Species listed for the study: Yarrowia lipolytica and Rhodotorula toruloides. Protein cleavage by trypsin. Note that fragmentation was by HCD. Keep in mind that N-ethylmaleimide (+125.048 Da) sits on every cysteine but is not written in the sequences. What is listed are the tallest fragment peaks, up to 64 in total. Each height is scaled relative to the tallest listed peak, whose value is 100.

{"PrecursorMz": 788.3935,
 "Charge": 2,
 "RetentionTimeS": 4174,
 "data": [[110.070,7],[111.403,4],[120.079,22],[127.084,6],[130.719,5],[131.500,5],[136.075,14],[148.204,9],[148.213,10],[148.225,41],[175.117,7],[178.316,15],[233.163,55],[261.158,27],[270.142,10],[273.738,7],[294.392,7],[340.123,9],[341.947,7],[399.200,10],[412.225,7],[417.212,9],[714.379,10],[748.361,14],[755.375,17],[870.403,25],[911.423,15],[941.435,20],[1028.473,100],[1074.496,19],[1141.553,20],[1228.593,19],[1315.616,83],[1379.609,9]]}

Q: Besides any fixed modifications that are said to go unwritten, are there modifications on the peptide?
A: No, nothing to report.

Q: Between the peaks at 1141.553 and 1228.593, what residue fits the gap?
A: Gap of 87.040 observed, consistent with residue mass 87.032 for serine (S).

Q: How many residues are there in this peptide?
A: Length: 14 residues.

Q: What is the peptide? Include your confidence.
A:
#1 FISSISADAFQYAR, 99%

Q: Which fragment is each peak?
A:
- 175.117: y1
- 755.375: y6
- 870.403: y7
- 941.435: y8
- 1028.473: y9
- 1141.553: y10
- 1228.593: y11
- 1315.616: y12
- 261.158: b2
- 417.212: b4-18
- 233.163: a2
- 120.079: imm F
- 136.075: imm Y

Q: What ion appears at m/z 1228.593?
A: The peak at m/z 1228.593 is assigned to y11, which represents the last 11 residues (SISADAFQYAR), charge 1+.